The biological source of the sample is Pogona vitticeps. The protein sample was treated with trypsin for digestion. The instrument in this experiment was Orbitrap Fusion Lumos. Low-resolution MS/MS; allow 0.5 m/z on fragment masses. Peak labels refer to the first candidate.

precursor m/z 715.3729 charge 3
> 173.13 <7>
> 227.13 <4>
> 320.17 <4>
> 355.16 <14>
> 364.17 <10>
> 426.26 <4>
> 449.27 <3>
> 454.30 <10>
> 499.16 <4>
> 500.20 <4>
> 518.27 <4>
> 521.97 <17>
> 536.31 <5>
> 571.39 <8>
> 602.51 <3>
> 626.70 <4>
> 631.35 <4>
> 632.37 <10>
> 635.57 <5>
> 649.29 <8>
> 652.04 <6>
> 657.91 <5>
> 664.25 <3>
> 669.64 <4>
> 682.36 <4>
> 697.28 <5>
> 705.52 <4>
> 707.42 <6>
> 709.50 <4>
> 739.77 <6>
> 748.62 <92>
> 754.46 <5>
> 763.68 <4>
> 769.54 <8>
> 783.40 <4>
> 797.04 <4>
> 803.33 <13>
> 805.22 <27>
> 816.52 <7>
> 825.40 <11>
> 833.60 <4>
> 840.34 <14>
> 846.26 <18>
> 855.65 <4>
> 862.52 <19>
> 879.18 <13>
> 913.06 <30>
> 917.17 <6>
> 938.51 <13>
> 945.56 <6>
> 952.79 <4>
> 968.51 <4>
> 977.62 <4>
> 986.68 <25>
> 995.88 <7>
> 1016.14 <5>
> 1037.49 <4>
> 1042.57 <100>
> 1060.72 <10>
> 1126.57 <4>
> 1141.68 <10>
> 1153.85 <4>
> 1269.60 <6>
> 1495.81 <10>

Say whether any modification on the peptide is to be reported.
Nope.

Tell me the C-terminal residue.
Arginine, symbol R.

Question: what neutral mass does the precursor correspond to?
2143.097 Da, i.e. (m/z − 1.00728) × 3.

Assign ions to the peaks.
y5 632.37; y7 816.52; y8 945.56; y9 1042.57; y9++ 521.97; y10 1141.68; y10++ 571.39; y11 1269.60; y11++ 635.57; y13 1495.81; y13++ 748.62; y14++ 805.22; y15++ 862.52; y16++ 913.06; y17++ 986.68; b2 173.13; b3 320.17; b5 536.31; b6 649.29; b5-H2O 518.27; b6-H2O 631.35

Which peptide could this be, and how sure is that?
- TAFTDLPEQVPEAISNQKR - secure